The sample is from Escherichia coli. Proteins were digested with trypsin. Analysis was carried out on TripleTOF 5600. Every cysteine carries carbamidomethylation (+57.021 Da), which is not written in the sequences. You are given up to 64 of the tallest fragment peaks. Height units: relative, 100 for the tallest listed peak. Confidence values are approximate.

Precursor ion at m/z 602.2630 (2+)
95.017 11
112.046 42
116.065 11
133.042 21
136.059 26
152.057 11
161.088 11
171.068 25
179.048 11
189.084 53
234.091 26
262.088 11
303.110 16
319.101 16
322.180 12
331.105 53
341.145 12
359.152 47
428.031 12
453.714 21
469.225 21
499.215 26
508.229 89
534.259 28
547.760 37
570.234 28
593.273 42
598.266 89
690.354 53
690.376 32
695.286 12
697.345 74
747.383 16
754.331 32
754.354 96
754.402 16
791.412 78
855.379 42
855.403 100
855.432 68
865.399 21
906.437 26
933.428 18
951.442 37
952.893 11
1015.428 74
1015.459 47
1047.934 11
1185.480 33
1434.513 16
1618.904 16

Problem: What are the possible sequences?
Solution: STCTGVEM(ox)FR (99%)

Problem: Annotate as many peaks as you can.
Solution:
| m/z | ion |
|---|---|
| 133.04 | immonium C(cam) |
| 189.08 | b(2)+ |
| 331.11 | b(3)-H2O+ |
| 469.23 | y(3)+ |
| 499.22 | y(8)-H2O++ |
| 508.23 | y(8)++ |
| 598.27 | y(4)+ |
| 690.35 | y(6)-CH4SO+ |
| 697.35 | y(5)+ |
| 754.35 | y(6)+ |
| 855.40 | y(7)+ |
| 951.44 | y(8)-CH4SO+ |
| 1015.43 | y(8)+ |

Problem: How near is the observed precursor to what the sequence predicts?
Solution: Theory gives m/z 602.2603; the error is then +4.5 ppm.

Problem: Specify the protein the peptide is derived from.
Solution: Elongation factor Tu (tufA, P0A6N3), residues 254 to 263.